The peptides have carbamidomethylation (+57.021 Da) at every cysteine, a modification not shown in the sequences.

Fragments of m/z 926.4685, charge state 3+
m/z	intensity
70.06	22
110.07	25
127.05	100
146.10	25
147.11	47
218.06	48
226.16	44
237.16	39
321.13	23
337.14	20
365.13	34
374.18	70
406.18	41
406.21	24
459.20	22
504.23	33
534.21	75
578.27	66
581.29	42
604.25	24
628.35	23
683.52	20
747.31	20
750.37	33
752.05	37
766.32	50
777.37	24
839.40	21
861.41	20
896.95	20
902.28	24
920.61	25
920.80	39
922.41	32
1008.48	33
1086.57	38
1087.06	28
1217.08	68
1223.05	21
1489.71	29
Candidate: CGFAGLPKPTHNVSSTVGKPYMETAK
Posterior probability: 0.60
Close rivals: none in contention
Assigned peaks: 70.06 -> imm(P), 110.07 -> imm(H), 147.11 -> y_1, 218.06 -> b_2, 337.14 -> a_3, 365.13 -> b_3, 777.37 -> b_15 2+, 839.40 -> y_7, 896.95 -> b_18-H2O 2+, 920.80 -> precursor-NH3 3+, 1086.57 -> y_20 2+

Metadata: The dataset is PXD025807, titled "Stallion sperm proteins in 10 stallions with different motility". The specimen is from Equus caballus. Sample conditions: material: spermatozoa; method: reversed-phase UHPLC, positive ESI, Q-TOF, auto MS/MS, label-free. Protease used: trypsin. Frag. method: CID.